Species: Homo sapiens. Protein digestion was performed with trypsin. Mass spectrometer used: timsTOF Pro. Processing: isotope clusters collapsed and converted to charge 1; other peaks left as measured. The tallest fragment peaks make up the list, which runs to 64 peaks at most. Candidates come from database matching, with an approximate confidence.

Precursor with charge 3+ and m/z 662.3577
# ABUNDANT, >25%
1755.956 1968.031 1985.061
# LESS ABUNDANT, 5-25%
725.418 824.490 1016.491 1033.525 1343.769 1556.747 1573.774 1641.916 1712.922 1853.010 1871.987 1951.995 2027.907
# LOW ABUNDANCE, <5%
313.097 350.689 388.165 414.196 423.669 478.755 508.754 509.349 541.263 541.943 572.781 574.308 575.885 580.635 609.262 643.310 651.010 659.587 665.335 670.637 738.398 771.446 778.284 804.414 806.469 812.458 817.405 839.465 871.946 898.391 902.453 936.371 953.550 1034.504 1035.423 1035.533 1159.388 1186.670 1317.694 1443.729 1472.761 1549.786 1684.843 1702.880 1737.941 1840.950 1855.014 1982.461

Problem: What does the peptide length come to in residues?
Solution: Number of residues: 18.

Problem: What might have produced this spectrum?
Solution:
1. LGIKPESVQPHRPTTNPN, probability 99%

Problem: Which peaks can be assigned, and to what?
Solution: 508.754 y9-NH3++, 509.349 b5, 541.263 int. PESVQ, 572.781 y10-NH3++, 643.310 y6, 665.335 y12-H2O++, 725.418 b7, 806.469 b8-H2O, 812.458 b15-H2O++, 824.490 b8, 1016.491 y9-NH3, 1033.525 y9, 1186.670 b11, 1556.747 y14-NH3, 1573.774 y14, 1641.916 b15, 1684.843 y15-NH3, 1737.941 b16-H2O, 1755.956 b16, 1853.010 b17, 1871.987 y17, 1985.061 prec

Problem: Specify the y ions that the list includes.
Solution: y6, y9, y14 and y17.

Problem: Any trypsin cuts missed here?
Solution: No missed sites.